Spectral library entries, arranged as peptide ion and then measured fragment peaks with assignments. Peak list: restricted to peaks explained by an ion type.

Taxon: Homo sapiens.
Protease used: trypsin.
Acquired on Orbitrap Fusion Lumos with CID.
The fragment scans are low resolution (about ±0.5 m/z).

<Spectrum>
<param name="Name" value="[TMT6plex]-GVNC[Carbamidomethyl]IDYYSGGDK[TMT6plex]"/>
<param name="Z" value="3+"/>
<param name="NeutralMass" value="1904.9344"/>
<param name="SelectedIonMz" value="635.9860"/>
<masses>346.62 376.32 387.26 419.28 428.33 444.78 491.27 500.69 509.84 526.35 548.32 587.30 605.36 607.90 624.10 642.47 651.44 660.39 670.93 674.41 679.87 692.38 693.33 708.50 756.79 765.93 773.42 837.47 855.45 888.45 889.41 1051.52 1052.46 1214.50</masses>
<heights>6.4 30.3 7.2 7.0 12.2 12.5 22.4 12.2 5.9 52.0 46.9 5.9 65.0 100.0 27.8 9.0 44.9 7.0 43.1 6.0 6.0 62.4 7.6 34.5 5.3 15.1 11.9 6.5 10.7 35.2 6.7 48.0 11.4 11.2</heights>
<assignment>"y_5++" "y_1+" "b_5++" "y_6-H2O++" "y_6++" "b_6++" "y_2+" "y_7-H2O++" "y_7++" "b_7++" "y_3+" "y_4-H2O+" "y_4+" "b_8++" "y_9++" "b_9-H2O++ or b_4-H2O+" "b_9++" "b_4+" "b_10-H2O++" "y_5-H2O+" "b_10++" "y_5+" "y_5+ isotope" "b_11++" "b_12-H2O++" "b_12++" "b_5+" "y_6-H2O+" "y_6+" "b_6+" "b_6+ isotope" "b_7+" "b_7+ isotope" "b_8+"</assignment>
</Spectrum>
Reliability: 99%

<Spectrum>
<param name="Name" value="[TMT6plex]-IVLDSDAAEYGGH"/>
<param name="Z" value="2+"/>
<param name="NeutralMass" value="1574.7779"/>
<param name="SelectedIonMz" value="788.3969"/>
<masses>270.09 343.22 433.14 442.33 555.47 562.27 633.22 670.40 704.31 779.43 872.53 906.31 943.49 1014.56 1021.38 1134.44 1143.58 1233.54 1306.62 1363.60 1420.70 1421.72</masses>
<heights>14.1 11.7 44.8 14.4 12.8 12.6 14.1 57.5 46.6 54.4 62.3 35.9 22.6 44.3 13.4 13.4 100.0 20.7 52.6 32.0 91.2 13.1</heights>
<assignment>"y_3+" "b_1+" "y_4+" "b_2+" "b_3+" "y_5+" "y_6+" "b_4+" "y_7+" "precursor-H2O++" "b_6+" "y_9+" "b_7+" "b_8+" "y_10+" "y_11+" "b_9+" "y_12+" "b_10+" "b_11+" "b_12+" "b_12+ isotope"</assignment>
</Spectrum>
Reliability: 99%

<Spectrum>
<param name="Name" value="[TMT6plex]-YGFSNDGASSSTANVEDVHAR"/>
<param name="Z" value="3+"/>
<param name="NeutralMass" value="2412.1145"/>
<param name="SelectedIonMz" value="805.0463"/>
<masses>383.16 597.36 687.12 726.27 727.25 728.92 751.02 844.25 939.47 1010.45 1011.42 1041.41 1042.40 1084.89 1111.58 1128.44 1198.50</masses>
<heights>24.6 47.6 34.0 100.0 44.2 41.9 25.2 36.3 56.1 45.1 33.7 60.0 41.4 29.7 35.4 25.8 28.2</heights>
<assignment>"y_3+" "y_5+ or b_3+" "y_13++" "y_6+" "y_6+ isotope" "b_13-H2O++" "y_15++" "b_15++" "y_8+" "y_9+" "y_9+ isotope" "b_8+" "b_8+ isotope" "b_19++" "y_10+" "b_9+" "y_11+"</assignment>
</Spectrum>
Reliability: 99%

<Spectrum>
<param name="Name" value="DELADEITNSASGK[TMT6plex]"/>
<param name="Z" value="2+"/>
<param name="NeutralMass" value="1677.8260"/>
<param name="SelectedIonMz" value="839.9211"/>
<masses>358.17 376.28 429.26 433.28 520.36 544.22 591.38 655.24 673.29 678.37 709.04 717.90 758.31 768.31 774.37 775.38 786.40 792.45 831.06 869.39 875.50 876.44 887.43 893.47 983.41 1001.40 1006.56 1070.42 1088.47 1135.58 1141.53 1159.48 1228.54 1246.49 1250.54 1303.50</masses>
<heights>6.9 10.7 9.5 35.0 62.6 5.9 40.2 6.9 22.7 42.0 6.5 12.0 6.2 8.9 5.5 8.8 58.4 50.4 21.6 8.2 6.4 18.7 30.0 100.0 9.3 14.3 34.0 5.6 25.5 11.3 15.6 18.5 9.2 21.0 20.5 7.9</heights>
<assignment>"b_3+" "y_1+" "b_4+" "y_2+" "y_3+" "b_5+" "y_4+" "b_6-H2O+" "b_6+" "y_5+" "y_12-H2O++" "y_12++" "a_7+" "b_7-H2O+" "y_6-H2O+" "y_6-NH3+" "b_7+" "y_6+" "precursor-H2O++" "b_8-H2O+" "y_7-H2O+" "y_7-NH3+" "b_8+" "y_7+" "b_9-H2O+" "b_9+" "y_8+" "b_10-H2O+" "b_10+" "y_9+" "b_11-H2O+" "b_11+" "b_12-H2O+" "b_12+" "y_10+" "b_13+"</assignment>
</Spectrum>
Reliability: 99%